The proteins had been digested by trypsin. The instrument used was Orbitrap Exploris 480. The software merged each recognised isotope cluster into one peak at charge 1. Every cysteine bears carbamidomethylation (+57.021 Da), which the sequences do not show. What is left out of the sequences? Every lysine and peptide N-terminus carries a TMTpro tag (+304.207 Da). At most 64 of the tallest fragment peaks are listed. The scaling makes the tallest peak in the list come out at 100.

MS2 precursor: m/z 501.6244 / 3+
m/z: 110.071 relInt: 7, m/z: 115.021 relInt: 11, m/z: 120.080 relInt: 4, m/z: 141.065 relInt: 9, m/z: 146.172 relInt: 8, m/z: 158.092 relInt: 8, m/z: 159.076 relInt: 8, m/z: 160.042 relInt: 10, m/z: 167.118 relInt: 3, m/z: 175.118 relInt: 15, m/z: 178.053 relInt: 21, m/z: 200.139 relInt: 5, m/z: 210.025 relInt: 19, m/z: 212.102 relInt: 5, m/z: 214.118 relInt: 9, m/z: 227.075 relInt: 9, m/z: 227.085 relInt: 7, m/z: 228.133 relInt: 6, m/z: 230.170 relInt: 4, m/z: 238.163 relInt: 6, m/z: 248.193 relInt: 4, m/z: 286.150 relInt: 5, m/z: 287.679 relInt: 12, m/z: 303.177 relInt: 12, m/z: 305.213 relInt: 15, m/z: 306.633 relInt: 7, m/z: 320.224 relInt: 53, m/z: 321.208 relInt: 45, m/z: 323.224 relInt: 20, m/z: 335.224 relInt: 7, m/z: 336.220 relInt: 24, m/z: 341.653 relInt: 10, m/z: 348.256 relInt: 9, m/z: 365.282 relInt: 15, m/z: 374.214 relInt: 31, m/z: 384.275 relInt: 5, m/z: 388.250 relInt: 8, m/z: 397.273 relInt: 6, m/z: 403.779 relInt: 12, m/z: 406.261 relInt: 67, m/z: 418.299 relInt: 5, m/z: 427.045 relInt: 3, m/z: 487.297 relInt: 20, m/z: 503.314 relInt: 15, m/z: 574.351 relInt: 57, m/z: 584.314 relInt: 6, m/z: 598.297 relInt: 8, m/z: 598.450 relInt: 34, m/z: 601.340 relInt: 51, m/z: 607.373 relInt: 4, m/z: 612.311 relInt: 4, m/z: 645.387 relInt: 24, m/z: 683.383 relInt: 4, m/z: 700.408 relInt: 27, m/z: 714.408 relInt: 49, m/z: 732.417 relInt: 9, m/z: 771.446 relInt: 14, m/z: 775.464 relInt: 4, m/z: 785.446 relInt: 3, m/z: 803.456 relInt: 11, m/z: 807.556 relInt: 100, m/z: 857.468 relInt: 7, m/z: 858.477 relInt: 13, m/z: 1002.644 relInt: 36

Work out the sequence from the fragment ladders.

The precursor at m/z 501.6244, charge 3+, has a neutral mass of 1501.851 Da.

y series, C-terminal residue first, counted from water plus a proton (19.018):
y1 175.118: +156.100 = R
y 303.177: +128.059 = possibly Q, or A + G
y 374.214: +71.037 = A
y 487.297: +113.083 = L/I
y 601.340: +114.043 = N
y 700.408: +99.068 = V
y 771.446: +71.038 = A
y 858.477: +87.031 = S
Intact peptide (MH+) less the final y ion: 644.38 = a gap that this step does not resolve

b ions: N-terminus first, starting mass one proton (1.007):
b1 406.261: +405.254 = T with the terminal +304.21
b2 503.314: +97.053 = P
b3 574.351: +71.037 = A
b4 645.387: +71.036 = A
b5 732.417: +87.030 = S
b6 803.456: +71.039 = A

From these steps alone: TPAASAVNLA[128.059]R. Mass does not tell L from I, so L stands for either.

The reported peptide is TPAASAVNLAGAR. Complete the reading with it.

128.059 Da is GA, whose residues add up to 128.059.
Peptide mass: 1501.854 Da (calculated).

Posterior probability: 99%
Annotation:
* 141.065 = int. AS-H2O
* 158.092 = y1-NH3
* 159.076 = int. AS
* 175.118 = y1
* 200.139 = int. NL-CO
* 214.118 = int. VN
* 228.133 = int. NL
* 286.150 = y3-NH3
* 303.177 = y3
* 305.213 = intact tag
* 374.214 = y4
* 406.261 = b1
* 487.297 = y5
* 503.314 = b2
* 574.351 = b3
* 584.314 = y6-NH3
* 601.340 = y6
* 645.387 = b4
* 683.383 = y7-NH3
* 700.408 = y7
* 714.408 = b5-H2O
* 732.417 = b5
* 771.446 = y8
* 775.464 = a6
* 785.446 = b6-H2O
* 803.456 = b6
* 858.477 = y9